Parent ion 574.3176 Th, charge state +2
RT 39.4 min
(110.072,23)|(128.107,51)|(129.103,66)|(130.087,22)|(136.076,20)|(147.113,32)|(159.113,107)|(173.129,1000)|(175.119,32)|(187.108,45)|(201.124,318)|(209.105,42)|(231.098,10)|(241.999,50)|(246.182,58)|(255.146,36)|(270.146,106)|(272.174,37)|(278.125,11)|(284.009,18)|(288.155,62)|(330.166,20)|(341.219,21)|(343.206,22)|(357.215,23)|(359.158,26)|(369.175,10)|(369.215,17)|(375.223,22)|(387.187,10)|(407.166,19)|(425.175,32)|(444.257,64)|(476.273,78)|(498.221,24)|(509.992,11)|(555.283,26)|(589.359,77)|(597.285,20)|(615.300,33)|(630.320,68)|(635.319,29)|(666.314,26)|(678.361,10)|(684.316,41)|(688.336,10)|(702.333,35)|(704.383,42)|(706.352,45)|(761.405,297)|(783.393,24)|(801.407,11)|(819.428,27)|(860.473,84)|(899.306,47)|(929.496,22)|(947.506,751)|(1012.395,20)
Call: TVSVGDLTEVK
P(correct): 99%
Modified residues: none; Chemical formula: C49H86N12O19; Monoisotopic mass: 1146.6132 Da; Error: +6.5 ppm; Explained intensity: 77%; Bonds covered: 9 of 10; Organism: Homo sapiens; Observed mass: 1146.621 Da
Fragment ions: 147.113 [y1], 246.182 [y2], 375.223 [y3], 476.273 [y4], 589.359 [y5], 704.383 [y6], 761.405 [y7], 860.473 [y8], 947.506 [y9], 201.124 [b2], 288.155 [b3], 129.103 [y1-H2O], 130.087 [y1-NH3], 357.215 [y3-H2O], 929.496 [y9-H2O], 270.146 [b3-H2O], 369.215 [b4-H2O], 173.129 [a2], 159.113 [int. VS-CO], 187.108 [int. VS], 231.098 [int. TE], 330.166 [int. DLT], 359.158 [int. SVGD], 387.187 [int. GDLT]

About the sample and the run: The biological source of the sample is Homo sapiens. Fragmentation = HCD.